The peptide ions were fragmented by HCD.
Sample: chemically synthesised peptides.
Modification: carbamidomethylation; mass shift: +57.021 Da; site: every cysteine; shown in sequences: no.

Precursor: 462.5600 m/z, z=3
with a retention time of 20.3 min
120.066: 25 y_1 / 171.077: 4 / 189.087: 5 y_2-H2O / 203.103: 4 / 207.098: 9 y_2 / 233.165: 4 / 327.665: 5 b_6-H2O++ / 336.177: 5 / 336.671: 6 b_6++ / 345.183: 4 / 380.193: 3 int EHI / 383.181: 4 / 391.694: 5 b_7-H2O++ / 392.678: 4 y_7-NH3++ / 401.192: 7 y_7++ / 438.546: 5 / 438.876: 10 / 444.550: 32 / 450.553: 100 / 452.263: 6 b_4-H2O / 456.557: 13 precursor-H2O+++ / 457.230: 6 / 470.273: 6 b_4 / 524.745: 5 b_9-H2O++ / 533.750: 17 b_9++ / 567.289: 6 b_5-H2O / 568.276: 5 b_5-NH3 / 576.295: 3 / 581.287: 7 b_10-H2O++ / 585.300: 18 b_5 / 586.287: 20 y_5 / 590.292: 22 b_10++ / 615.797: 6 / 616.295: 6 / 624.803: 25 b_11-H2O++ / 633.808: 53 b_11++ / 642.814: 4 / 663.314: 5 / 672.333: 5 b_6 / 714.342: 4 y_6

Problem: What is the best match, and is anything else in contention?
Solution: ERIADSQEHIST (0.99)

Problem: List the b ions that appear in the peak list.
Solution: b4, b5, b6, b9, b10 and b11.

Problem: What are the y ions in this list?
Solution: y1, y2, y5, y6 and y7.